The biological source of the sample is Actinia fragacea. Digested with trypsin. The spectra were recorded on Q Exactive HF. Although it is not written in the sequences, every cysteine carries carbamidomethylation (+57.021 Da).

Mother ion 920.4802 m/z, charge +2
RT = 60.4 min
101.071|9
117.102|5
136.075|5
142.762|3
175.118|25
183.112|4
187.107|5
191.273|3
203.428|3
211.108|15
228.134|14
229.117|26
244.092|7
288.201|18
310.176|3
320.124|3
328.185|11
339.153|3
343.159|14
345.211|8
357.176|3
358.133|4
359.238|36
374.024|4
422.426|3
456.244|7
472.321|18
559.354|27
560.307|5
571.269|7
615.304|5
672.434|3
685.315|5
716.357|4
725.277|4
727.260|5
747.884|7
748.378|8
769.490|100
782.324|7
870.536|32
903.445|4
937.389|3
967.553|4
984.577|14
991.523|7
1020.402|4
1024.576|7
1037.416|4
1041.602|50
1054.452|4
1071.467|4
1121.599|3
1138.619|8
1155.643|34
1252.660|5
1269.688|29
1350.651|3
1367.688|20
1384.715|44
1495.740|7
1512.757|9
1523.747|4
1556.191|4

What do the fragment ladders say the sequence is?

The precursor sits at m/z 920.4802 with charge 2+, so the neutral mass is 1838.946 Da.

The y series goes from the C-terminus, and its starting value is water plus a proton (19.018):
y1 175.118: +156.100 = R
y2 288.201: +113.083 = L/I
y3 359.238: +71.037 = A
y4 472.321: +113.083 = L/I
y5 559.354: +87.033 = S
y6 672.434: +113.080 = L/I
y7 769.490: +97.056 = P
y8 870.536: +101.046 = T
y9 984.577: +114.041 = N
y10 1041.602: +57.025 = G
y11 1155.643: +114.041 = N
y12 1269.688: +114.045 = N
y13 1384.715: +115.027 = D
y14 1512.757: +128.042 = Q
Difference between MH+ and the last y ion: 327.20 = an unresolved gap

b-ion ladder, read starting at the N-terminus, from a single proton (1.007):
b2 229.117: +228.110 = a mass that would fit D + L/I, or E + V, or M + P
b3 328.185: +99.068 = V
b4 456.244: +128.059 = Q
b5 571.269: +115.025 = D
b6 685.315: +114.046 = N
b 1071.467: +386.152 = an unresolved gap

Putting the steps together: (228.110 Da)VQDNNGNTPLSLALR. This is not a full sequence. Each L may be isoleucine.

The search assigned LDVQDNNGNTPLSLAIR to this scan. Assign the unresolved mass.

The gap of 228.110 is LD, calculated 228.111.
Calculated mass 1838.949 Da; observed 1838.946 Da.

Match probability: 99%
Identified fragments:
175.12 → y1 +R
288.20 → y2 +I
359.24 → y3 +A
472.32 → y4 +L
559.35 → y5 +S
672.43 → y6 +L
769.49 → y7 +P
870.54 → y8 +T
984.58 → y9 +N
1041.60 → y10 +G
1155.64 → y11 +N
1269.69 → y12 +N
1384.72 → y13 +D
1512.76 → y14 +Q
229.12 → b2 +LD
328.19 → b3 +V
456.24 → b4 +Q
571.27 → b5 +D
685.32 → b6 +N
1071.47 → b10
967.55 → y9-NH3
1024.58 → y10-NH3
1138.62 → y11-NH3
1252.66 → y12-NH3
1367.69 → y13-NH3
1495.74 → y14-NH3
747.88 → y14-H2O 2+
748.38 → y14-NH3 2+
211.11 → b2-H2O
310.18 → b3-H2O
782.32 → b7-NH3
228.13 → internal VQ
244.09 → internal QD
343.16 → internal DVQ
358.13 → internal QDN
101.07 → imm. Q